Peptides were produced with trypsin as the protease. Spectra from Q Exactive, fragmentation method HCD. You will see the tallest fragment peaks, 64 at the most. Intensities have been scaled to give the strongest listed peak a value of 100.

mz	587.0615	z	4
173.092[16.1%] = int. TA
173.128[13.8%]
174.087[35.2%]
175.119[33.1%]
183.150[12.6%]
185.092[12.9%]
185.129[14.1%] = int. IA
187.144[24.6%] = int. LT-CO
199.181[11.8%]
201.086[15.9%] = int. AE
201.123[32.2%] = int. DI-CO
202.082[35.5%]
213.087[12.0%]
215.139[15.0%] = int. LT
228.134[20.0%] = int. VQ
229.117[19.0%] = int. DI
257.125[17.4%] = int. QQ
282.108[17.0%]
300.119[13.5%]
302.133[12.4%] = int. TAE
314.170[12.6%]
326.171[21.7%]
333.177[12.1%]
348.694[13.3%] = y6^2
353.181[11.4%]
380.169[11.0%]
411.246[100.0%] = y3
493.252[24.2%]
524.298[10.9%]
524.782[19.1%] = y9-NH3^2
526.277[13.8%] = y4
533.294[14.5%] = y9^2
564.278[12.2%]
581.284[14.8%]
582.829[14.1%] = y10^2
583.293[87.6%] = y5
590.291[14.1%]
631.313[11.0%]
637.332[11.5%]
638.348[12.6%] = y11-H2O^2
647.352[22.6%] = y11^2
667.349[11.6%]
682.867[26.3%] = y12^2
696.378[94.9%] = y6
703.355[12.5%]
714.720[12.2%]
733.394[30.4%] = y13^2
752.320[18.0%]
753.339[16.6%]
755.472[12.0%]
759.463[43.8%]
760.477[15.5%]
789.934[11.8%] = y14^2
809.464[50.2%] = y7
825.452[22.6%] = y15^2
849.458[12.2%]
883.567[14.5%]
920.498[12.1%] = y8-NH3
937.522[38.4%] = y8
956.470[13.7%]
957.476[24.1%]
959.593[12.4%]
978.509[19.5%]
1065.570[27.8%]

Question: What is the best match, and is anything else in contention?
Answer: NPAGQDIALTAEVQQLLGDHRV (99%)

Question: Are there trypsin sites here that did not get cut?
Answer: 1; cleavage was missed after R21.

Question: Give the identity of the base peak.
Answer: m/z 411.246 is y3: the last 3 residues (HRV), charge 1+.

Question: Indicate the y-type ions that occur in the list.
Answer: y3, y4, y5, y6, y7, y8, y9, y10, y11, y12, y13, y14 and y15.